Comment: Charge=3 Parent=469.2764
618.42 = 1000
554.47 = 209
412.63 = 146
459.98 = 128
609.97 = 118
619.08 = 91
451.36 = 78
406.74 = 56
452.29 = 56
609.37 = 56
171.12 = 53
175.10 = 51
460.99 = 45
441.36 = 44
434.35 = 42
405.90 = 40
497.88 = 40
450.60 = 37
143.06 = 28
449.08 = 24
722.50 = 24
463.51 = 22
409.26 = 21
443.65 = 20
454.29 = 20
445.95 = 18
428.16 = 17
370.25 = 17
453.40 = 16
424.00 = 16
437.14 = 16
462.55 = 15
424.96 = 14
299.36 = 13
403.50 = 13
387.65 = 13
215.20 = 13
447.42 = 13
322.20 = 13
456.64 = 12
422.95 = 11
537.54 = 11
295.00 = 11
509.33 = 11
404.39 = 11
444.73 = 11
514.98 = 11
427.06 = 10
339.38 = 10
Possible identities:
1. AVQLIVEQIHQK - 90%
Molecular formula: C63H108N18O18 | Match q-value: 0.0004 | Species: Bacteroides thetaiotaomicron | Measured neutral mass: 1404.807 Da | Stretches of unproven order: A1-V2, L4-K12
Peaks accounted for: 412.63 (b4 or y3), 554.47 (y9(2+)), 618.42 (y10(2+))

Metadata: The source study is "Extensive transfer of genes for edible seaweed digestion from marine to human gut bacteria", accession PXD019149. Origin (species): Bacteroides thetaiotaomicron. Experimental condition: strain: 3731. Digestion: trypsin. Acquisition: CID on LTQ Orbitrap Classic. Fragment m/z values are accurate only to about 0.5.